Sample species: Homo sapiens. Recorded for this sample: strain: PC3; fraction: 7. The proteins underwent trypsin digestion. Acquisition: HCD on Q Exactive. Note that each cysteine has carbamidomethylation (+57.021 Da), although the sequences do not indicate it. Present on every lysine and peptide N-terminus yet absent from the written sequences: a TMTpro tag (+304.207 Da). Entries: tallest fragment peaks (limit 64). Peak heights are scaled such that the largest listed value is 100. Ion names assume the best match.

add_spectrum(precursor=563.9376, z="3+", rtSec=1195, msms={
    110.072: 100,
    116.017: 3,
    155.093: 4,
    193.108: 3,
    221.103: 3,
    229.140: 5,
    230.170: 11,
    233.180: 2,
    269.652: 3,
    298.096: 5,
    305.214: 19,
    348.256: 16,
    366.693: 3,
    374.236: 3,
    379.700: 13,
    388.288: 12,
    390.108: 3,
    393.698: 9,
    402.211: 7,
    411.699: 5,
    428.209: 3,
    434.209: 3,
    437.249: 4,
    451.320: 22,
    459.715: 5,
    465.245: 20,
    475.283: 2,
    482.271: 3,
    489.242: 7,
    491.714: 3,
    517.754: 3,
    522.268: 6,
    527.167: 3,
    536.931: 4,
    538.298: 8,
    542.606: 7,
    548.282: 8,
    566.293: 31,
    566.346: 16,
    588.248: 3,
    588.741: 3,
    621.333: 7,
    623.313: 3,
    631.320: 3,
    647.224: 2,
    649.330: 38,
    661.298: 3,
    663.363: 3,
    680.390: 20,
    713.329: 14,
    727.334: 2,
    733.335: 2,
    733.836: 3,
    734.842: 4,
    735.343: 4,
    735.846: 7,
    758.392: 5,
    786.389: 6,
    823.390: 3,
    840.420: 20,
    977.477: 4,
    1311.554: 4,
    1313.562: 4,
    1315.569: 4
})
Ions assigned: 110.07 H immonium, 649.33 b3-CH4SO, 566.29 b2, 451.32 y1, 840.42 y4, 465.25 b1, 680.39 y3, 305.21 tag ion, 566.35 y2, 713.33 b3, 548.28 b2-H2O, 538.30 a2, 542.61 prec-CH4SO^3+, 489.24 y5^2+, 786.39 b4-CH4SO, 298.10 internal-HC, 977.48 y5, 437.25 a1, 663.36 y3-NH3, 527.17 internal-HCND, 390.11 internal-CND, 823.39 y4-NH3
Plausible peptides:
  CTM(ox)HCNDK (99%)
Formula: C55[13C]14H114N16[15N]4O22S3
Calculated mass: 1688.7930 Da
Share of listed intensity explained: 65%
Bonds covered: 7 of 7
Source protein: Protein FAM136A (FAM136A, Q96C01)
Protein positions: 82-89
Species: Homo sapiens
Stretches of unproven order: none